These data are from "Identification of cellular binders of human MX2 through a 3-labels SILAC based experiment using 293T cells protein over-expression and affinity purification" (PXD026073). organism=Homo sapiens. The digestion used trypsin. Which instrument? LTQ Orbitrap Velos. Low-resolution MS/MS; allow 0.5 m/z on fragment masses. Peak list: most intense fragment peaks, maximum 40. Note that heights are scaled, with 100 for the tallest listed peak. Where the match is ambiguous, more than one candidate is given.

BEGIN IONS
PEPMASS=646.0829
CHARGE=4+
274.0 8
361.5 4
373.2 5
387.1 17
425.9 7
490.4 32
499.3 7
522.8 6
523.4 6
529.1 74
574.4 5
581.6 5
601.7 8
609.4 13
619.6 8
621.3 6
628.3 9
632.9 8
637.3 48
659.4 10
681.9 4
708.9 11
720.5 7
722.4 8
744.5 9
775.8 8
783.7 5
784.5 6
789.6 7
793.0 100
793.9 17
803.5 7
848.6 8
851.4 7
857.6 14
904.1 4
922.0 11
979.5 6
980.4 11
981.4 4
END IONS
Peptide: QQIK(+57.02)ALEEPAVDMLHTVTDMVR (55%) or (+57.02)-QQIKALEEPAVDMLHTVTDMVR (10%)
Positional isomers that this scan does not fully resolve.
Neutral mass: 2580.302 Da
Assignments (top candidate): 274.0 -> y2+, 387.1 -> y3-H2O+, 499.3 -> b8++, 529.1 -> y14+++, 609.4 -> b5-NH3+, 621.3 -> y5+, 632.9 -> b11++, 659.4 -> y11++, 708.9 -> y12++, 722.4 -> b6-NH3+, 744.5 -> y13++, 793.0 -> y14++, 848.6 -> y15-H2O++, 851.4 -> b7-NH3+, 857.6 -> y15++, 922.0 -> y16++, 979.5 -> b8-H2O+, 980.4 -> b8-NH3+, 981.4 -> b8-NH3+ isotope